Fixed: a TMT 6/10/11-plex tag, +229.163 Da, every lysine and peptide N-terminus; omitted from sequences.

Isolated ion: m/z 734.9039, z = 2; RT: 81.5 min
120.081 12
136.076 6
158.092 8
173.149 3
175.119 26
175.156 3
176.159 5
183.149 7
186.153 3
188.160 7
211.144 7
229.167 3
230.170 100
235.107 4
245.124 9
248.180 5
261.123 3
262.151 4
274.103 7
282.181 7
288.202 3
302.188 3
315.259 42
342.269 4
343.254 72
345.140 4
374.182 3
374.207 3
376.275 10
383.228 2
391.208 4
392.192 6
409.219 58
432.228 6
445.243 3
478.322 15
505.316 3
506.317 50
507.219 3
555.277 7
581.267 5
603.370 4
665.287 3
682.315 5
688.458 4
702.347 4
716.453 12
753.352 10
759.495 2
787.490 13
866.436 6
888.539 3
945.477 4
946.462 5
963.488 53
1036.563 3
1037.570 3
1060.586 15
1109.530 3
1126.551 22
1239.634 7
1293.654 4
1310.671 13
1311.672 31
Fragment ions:
* 175.119 = y_1
* 262.151 = y_2
* 409.219 = y_3
* 581.267 = y_5
* 682.315 = y_6
* 753.352 = y_7
* 866.436 = y_8
* 963.488 = y_9
* 1126.551 = y_10
* 343.254 = b_1
* 506.317 = b_2
* 603.370 = b_3
* 716.453 = b_4
* 787.490 = b_5
* 888.539 = b_6
* 1060.586 = b_8
* 158.092 = y_1-NH3
* 245.124 = y_2-NH3
* 391.208 = y_3-H2O
* 392.192 = y_3-NH3
* 507.219 = y_4-NH3
* 665.287 = y_6-NH3
* 945.477 = y_9-H2O
* 946.462 = y_9-NH3
* 1109.530 = y_10-NH3
* 315.259 = a_1
* 478.322 = a_2
* 688.458 = a_4
* 759.495 = a_5
* 183.149 = int. PL-CO
* 211.144 = int. PL
* 235.107 = int. FS
* 261.123 = int. YP
* 274.103 = int. TGD
* 282.181 = int. PLA
* 345.140 = int. ATGD
* 374.207 = int. YPL
* 383.228 = int. PLAT
* 445.243 = int. YPLA
* 555.277 = int. PLATGD
* 120.081 = immonium F
* 136.076 = immonium Y
* 230.170 = tag ion
Putative IDs:
1) LYPLATGDFSR, 99%
PTMs: only the fixed ones | Matched intensity: 84% | Bond coverage: 9 of 10 | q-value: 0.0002 | From protein: LP07472p (SKI3, Q6NNB2) | Residues: 449-459 | Organism: Drosophila melanogaster | Precursor neutral mass: 1467.793 Da

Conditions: The biological source of the sample is Drosophila melanogaster. Sample conditions: run type: fraction series; strain: w1118; material: thorax (skeletal muscle), male; mixed conditions: age 1 week and 8 weeks; fraction: 8. The proteins were cleaved with trypsin. Fragmentation was carried out by HCD, with Orbitrap Fusion as the instrument.